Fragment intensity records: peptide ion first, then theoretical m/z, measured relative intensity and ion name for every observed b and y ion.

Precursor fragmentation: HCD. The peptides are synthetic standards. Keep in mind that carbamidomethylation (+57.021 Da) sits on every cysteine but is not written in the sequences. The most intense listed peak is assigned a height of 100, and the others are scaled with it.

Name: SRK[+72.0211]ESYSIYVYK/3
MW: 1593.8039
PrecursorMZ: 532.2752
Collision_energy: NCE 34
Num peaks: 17
147.1128 60 y1
244.1404 16 b2
287.1532 9 b4^2+
310.1761 100 y2
330.6692 12 b5^2+
409.2445 33 y3
444.2565 24 b3
455.7169 7 b7^2+
572.3079 86 y4
573.2991 55 b4
643.3248 6 b10^2+
660.3311 71 b5
685.3920 25 y5
772.4240 65 y6
823.3945 27 b6
910.4265 27 b7
1023.5106 12 b8

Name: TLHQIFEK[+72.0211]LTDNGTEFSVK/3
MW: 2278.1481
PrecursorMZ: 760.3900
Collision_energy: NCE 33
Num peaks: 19
147.1128 57 y1
215.1390 20 b2
246.1812 22 y2
333.2133 23 y3
352.1979 50 b3
480.2565 61 b4
480.2816 16 y4
535.2875 34 b8^2+
593.3406 64 b5
609.3243 12 y5
710.3719 13 y6
740.4090 32 b6
767.3934 62 y7
869.4516 47 b7
881.4363 55 y8
996.4633 58 y9
1069.5676 78 b8
1097.5110 100 y10
1182.6517 18 b9

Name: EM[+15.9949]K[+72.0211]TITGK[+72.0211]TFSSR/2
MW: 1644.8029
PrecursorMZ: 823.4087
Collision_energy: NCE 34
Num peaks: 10
175.1190 38 y1
277.0853 9 b2
477.2014 6 b3
496.2514 19 y4
597.2991 20 y5
854.4366 54 y7
955.4843 100 y8
1068.5684 48 y9
1169.6161 51 y10
1369.7322 22 y11

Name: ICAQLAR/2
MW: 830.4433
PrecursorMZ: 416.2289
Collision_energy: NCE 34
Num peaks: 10
175.1190 27 y1
246.1561 7 y2
274.1220 9 b2
345.1591 2 b3
359.2401 11 y3
359.6869 2 y6^2+
473.2177 3 b4
487.2987 20 y4
558.3358 89 y5
718.3665 100 y6

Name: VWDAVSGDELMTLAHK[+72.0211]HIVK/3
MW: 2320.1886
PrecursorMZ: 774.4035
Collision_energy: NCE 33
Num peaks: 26
147.1128 30 y1
246.1812 25 y2
286.1550 75 b2
359.2653 13 y3
401.1819 100 b3
472.2191 39 b4
496.3242 29 y4
571.2875 6 b5
625.3579 10 y10^2+
681.9000 16 y11^2+
696.4403 35 y5
746.4213 14 y12^2+
803.9347 8 y13^2+
832.4454 20 y14^2+
833.4992 46 y6
875.9614 79 y15^2+
904.5363 76 y7
925.4957 33 y16^2+
961.0142 30 y17^2+
1017.6204 27 y8
1018.5277 54 y18^2+
1118.6681 70 y9
1249.7085 74 y10
1362.7926 27 y11
1663.8835 13 y14
1750.9156 11 y15

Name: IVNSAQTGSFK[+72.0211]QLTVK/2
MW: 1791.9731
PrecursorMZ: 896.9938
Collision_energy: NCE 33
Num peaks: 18
147.1128 53 y1
213.1598 77 b2
246.1812 11 y2
327.2027 46 b3
347.2289 51 y3
414.2347 19 b4
460.3130 35 y4
485.2718 10 b5
588.3715 36 y5
603.3117 15 b11^2+
788.4876 40 y6
1022.5881 31 y8
1079.6095 94 y9
1180.6572 100 y10
1308.7158 50 y11
1379.7529 33 y12
1466.7849 23 y13
1580.8279 29 y14

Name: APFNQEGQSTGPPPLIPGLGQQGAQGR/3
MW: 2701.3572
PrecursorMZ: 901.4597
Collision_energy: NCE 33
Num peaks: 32
169.0972 3 b2
175.1190 5 y1
232.1404 4 y2
316.1656 1 b3
360.1990 2 y3
430.2085 2 b4
431.2361 2 y4
488.2576 6 y5
534.7809 37 y11^2+
558.2671 2 b5
591.3229 3 y12^2+
616.3162 4 y6
687.3097 3 b6
744.3748 1 y7
744.9177 3 y15^2+
793.4441 2 y16^2+
801.3962 15 y8
872.3897 6 b8
914.4802 4 y9
959.4218 1 b9
971.5017 9 y10
1008.5347 1 y21^2+
1060.4694 2 b10
1068.5544 100 y11
1117.4908 10 b11
1181.6385 5 y12
1214.5437 2 b12
1294.7227 1 y13
1391.7754 6 y14
1488.8281 5 y15
1521.7333 2 b15
1634.8173 1 b16

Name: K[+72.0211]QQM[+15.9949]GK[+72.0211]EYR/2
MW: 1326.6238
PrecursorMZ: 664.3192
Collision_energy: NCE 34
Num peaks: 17
175.1190 27 y1
329.1819 84 b2
338.1823 60 y2
436.2025 2 y6^2+
457.2405 29 b3
467.2249 37 y3
500.2318 3 y7^2+
564.2611 3 y8^2+
604.2759 4 b4
661.2974 2 b5
667.3409 13 y4
724.3624 95 y5
861.4135 2 b6
871.3978 49 y6
990.4561 2 b7
999.4564 100 y7
1127.5150 27 y8